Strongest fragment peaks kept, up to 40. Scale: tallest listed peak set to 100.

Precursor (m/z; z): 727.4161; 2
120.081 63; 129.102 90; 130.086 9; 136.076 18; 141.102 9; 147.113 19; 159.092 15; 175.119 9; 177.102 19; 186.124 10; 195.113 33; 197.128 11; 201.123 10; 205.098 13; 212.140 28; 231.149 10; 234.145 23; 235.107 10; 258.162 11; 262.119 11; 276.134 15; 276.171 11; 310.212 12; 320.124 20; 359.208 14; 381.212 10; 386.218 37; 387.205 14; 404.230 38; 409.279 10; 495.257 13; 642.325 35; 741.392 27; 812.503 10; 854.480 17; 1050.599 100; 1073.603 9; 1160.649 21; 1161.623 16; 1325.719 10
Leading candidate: KFQPVIVFNFSK (0.99)
Mods: none; Mass error: +3.2 ppm; Intensity explained: 76%; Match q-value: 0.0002
Fragment matches:
147.113: y1
234.145: y2
381.212: y3
495.257: y4
642.325: y5
741.392: y6
854.480: y7
1050.599: y9
1325.719: y11
276.171: b2
404.230: b3
812.503: b7
1073.603: b9
129.102: y1-H2O
130.086: y1-NH3
1160.649: y10-H2O
1161.623: y10-NH3
258.162: b2-H2O
386.218: b3-H2O
387.205: b3-NH3
197.128: internal PV
235.107: internal FS
262.119: internal FN
276.134: internal FQ
310.212: internal PVI
409.279: internal PVIV
120.081: imm(F)

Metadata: Species sampled: Verticillium dahliae JR2. Recorded for this sample: strain: JR2; material: mycelium; medium: simulated xylem medium; time: 2 days; extract: GFP pull-down eluate. Proteolysis was carried out with trypsin. Mass spectrometer used: Q Exactive HF. The peak lists were processed by MaxQuant, which moves fragments of known charge to their 1+ m/z.